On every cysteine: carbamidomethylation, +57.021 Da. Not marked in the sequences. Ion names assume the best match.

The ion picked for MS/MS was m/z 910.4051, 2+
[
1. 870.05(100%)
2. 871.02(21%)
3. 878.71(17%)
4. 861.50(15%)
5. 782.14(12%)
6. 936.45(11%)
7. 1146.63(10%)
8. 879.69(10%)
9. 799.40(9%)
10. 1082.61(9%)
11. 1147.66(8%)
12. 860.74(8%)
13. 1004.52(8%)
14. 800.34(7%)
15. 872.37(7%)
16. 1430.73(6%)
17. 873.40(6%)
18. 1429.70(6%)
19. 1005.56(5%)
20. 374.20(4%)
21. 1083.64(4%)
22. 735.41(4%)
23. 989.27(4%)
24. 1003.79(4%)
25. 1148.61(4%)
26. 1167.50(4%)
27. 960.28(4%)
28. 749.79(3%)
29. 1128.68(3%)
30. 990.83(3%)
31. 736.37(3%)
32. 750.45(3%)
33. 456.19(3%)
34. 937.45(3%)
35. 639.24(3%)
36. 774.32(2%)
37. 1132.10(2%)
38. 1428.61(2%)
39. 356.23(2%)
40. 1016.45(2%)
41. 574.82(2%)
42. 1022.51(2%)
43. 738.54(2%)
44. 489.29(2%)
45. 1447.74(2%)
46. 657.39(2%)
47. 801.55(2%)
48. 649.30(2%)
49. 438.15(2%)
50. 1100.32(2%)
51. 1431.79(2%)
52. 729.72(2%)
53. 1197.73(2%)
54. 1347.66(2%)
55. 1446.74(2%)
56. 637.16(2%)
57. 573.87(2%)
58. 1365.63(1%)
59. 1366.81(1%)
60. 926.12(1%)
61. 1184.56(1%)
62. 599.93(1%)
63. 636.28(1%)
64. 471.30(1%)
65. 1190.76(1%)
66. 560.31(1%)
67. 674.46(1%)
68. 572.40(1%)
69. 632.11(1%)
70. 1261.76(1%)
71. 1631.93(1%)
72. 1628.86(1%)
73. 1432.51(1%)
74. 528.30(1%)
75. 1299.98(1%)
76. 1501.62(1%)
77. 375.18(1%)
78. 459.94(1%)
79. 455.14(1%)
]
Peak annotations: 356.23 = y3-H2O | 374.20 = y3 | 375.18 = y3 isotope | 456.19 = b4-NH3 | 489.29 = y4 | 657.39 = b6-NH3 | 738.54 = y12++ | 782.14 = y13++ | 799.40 = y6 | 936.45 = y7 | 937.45 = y7 isotope | 1004.52 = b9-NH3 | 1005.56 = b9-NH3 isotope | 1128.68 = y9-H2O | 1146.63 = y9 | 1147.66 = y9 isotope | 1167.50 = b10-NH3 | 1428.61 = b12-H2O | 1429.70 = b12-NH3 | 1430.73 = b12-NH3 isotope
Proposed sequence: QESQSNPLHYM(ox)DQAR
Estimated confidence: almost certain
Mods: oxidation on M11 | Monoisotopic mass: 1818.7955 Da | Bonds covered: 7 of 14 | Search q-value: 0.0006 | Measured neutral mass: 1818.796 Da | Residues the ladder does not order: Q1-E2, Q4-N6, P7-L8, Y10-M11, Q13-R15

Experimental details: This one is from Arabidopsis thaliana. The digesting enzyme was trypsin. Tandem mass spectra were obtained on LTQ Orbitrap Velos. Fragment masses are of low resolution, good to about 0.5 m/z.